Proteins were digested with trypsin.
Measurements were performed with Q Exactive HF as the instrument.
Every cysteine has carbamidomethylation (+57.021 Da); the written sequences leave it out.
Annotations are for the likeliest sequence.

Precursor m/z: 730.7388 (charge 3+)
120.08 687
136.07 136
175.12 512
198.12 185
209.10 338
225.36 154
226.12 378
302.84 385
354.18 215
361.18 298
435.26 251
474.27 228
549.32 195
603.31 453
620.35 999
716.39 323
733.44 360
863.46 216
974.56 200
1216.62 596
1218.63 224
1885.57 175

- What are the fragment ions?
  immonium F at 120.08; y1 at 175.12; int. QP-CO at 198.12; b2 at 209.10; int. QP at 226.12; int. QPQ at 354.18; y3 at 361.18; b4 at 435.26; y4 at 474.27; b5 at 549.32; y5 at 603.31; b6 at 620.35; y6 at 716.39; b7 at 733.44; y7 at 863.46; y10 at 1216.62

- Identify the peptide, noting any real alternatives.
  1) HALLNAIIQPQQFIEIGER [high, 99%]

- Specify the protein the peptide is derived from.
  Formate dehydrogenase-O, major subunit (fdoG, B4F0S4, Proteus mirabilis), residues 906 to 924.

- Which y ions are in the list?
  y1, y3, y4, y5, y6, y7 and y10.

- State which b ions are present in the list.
  b2, b4, b5, b6 and b7.